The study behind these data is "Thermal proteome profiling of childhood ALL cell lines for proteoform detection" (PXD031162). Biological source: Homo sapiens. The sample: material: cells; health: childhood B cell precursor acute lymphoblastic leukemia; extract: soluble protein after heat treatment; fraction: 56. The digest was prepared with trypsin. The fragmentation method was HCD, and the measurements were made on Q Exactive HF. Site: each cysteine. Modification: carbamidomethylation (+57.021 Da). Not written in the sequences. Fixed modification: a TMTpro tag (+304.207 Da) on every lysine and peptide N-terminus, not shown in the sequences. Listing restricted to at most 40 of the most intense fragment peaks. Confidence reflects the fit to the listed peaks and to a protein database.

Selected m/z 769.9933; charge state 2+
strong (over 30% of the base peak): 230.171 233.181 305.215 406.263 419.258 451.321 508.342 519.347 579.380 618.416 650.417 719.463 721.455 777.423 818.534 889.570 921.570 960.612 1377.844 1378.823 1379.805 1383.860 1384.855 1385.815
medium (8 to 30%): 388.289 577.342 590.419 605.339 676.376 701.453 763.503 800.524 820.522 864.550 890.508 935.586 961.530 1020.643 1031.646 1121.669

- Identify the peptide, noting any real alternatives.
  1. TLVTVAAAGK: 99%

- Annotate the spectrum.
  intact tag (305.215), b1 (406.263), y1 (451.321), y2 (508.342), b2 (519.347), y3 (579.380), a3 (590.419), b3 (618.416), y4 (650.417), b4-18 (701.453), b4 (719.463), y5 (721.455), b5-18 (800.524), b5 (818.534), y6 (820.522), b6 (889.570), y7 (921.570), b7 (960.612), y8 (1020.643), b8 (1031.646)

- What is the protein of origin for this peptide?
  Transcriptional repressor protein YY1 (YY1, P25490), residues 149 to 158.

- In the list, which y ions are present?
  y1, y2, y3, y4, y5, y6, y7 and y8.

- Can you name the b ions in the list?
  b1, b2, b3, b4, b5, b6, b7 and b8.

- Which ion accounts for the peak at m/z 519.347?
  That's b2 at m/z 519.347, in other words the first 2 residues (TL), charge 1+.